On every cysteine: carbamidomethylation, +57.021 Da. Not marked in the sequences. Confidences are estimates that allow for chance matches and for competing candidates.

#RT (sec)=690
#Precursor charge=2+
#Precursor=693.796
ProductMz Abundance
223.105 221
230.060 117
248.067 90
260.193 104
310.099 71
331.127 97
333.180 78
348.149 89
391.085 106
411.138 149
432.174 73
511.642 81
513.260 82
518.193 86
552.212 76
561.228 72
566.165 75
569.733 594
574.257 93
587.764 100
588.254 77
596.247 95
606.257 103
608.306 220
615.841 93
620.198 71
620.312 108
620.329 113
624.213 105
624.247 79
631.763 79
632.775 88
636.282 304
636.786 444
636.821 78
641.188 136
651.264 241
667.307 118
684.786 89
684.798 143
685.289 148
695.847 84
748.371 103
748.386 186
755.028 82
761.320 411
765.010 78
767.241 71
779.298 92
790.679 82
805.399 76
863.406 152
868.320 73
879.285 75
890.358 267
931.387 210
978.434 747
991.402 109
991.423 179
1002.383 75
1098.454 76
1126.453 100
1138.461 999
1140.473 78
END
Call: DPDKYCPSYNK
Confidence: 0.90
PTMs: only the fixed ones
Elemental formula: C60H87N15O21S
Calculated monoisotopic mass: 1385.5922 Da
Explained intensity: 19%
Bond coverage: 5 of 10
Taxon: Homo sapiens
Stretches of unproven order: D3-K4, Y5-C6, P7-Y9, N10-K11
Peak identities: 608.306 [y5] | 931.387 [y7] | 587.764 [y9^2+] | 636.282 [y10^2+] | 779.298 [b6] | 1126.453 [b9] | 310.099 [b3-H2O] | 1098.454 [a9] | 684.798 [parent-H2O^2+] | 685.289 [parent-NH3^2+] | 636.786 [y10^2+ iso1]

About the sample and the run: The sample was prepared from Homo sapiens. Proteomic and phosphoproteomic profiling of esophagogastric junction adenocarcinoma tumors and paired normal adjacent tissues from patients. The design supports tumor versus normal adjacent tissue comparisons and comparison of proteomic subtypes among tumors. Experimental condition: material: esophagogastric junction tissue. Protein digestion was performed with trypsin. Acquisition was done on autoflex.